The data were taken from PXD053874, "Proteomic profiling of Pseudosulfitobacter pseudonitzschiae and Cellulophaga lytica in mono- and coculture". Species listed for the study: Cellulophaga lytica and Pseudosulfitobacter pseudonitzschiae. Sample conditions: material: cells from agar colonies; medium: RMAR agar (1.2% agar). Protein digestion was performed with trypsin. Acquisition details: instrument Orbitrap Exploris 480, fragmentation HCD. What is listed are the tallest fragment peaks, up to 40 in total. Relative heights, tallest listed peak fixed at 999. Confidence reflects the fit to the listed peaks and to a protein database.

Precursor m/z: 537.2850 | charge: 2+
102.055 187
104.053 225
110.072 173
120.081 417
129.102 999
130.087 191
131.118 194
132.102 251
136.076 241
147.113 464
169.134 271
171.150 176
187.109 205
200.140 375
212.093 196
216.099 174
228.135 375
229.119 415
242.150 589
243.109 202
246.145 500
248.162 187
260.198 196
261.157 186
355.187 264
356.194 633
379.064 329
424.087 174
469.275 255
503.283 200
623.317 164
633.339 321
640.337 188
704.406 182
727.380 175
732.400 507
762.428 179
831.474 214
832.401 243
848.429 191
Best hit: IQNLGNSTNL
Probability correct: 99%
Runners-up: nothing close
Modifications: none
Elemental formula: C44H76N14O17
Calculated mass: 1072.5513 Da
Precursor mass error: +3.9 ppm
Bonds covered: 7 of 9
Source protein: Hypothetical membrane spanning protein (Celly_0208, F0RGL8)
Labelled peaks:
132.102 y1
228.135 y2-H2O
229.119 y2-NH3
242.150 b2
246.145 y2
356.194 b3
469.275 b4
623.317 b6-NH3
640.337 b6
727.380 b7
832.401 y8